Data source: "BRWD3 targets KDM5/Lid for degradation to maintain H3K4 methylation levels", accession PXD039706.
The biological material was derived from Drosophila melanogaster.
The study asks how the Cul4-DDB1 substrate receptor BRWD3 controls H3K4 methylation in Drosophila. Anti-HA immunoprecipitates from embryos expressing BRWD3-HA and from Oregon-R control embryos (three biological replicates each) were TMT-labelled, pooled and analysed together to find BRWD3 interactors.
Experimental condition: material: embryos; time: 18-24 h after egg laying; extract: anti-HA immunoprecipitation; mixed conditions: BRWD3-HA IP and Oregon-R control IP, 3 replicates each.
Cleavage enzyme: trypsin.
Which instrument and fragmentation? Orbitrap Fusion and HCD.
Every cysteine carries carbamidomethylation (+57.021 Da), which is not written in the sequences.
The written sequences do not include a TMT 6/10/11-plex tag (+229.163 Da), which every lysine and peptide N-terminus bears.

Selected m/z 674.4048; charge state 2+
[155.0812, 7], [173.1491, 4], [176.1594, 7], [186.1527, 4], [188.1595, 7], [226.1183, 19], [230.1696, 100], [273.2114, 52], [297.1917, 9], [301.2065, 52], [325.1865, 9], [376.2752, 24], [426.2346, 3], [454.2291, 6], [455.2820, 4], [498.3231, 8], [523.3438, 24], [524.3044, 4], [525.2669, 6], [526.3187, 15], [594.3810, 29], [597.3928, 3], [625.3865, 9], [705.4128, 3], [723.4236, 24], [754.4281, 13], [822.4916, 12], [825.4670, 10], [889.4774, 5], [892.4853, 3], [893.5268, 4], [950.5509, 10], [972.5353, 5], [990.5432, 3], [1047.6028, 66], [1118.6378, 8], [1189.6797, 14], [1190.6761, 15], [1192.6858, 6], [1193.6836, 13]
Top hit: APGAVEAFK - confident
Modified residues: only the fixed ones
Calculated monoisotopic mass: 1346.7964 Da
Bonds covered: 8 of 8
From protein: RH07106p (Dmel\CG3061, Q9VFP0)
Order taken from the database: none
Assignments: y1 376.2752, y2 523.3438, y3 594.3810, y4 723.4236, y5 822.4916, y6 893.5268, y7 950.5509, y8 1047.6028, y8^2+ 524.3044, b1 301.2065, b3 455.2820, b4 526.3187, b5 625.3865, b6 754.4281, b7 825.4670, b8 972.5353, y4-18 705.4128, a1 273.2114, a4 498.3231, a5 597.3928, internal-PG 155.0812, internal-PGA 226.1183, internal-PGAV 325.1865, internal-PGAVE 454.2291, internal-PGAVEA 525.2669, whole tag 230.1696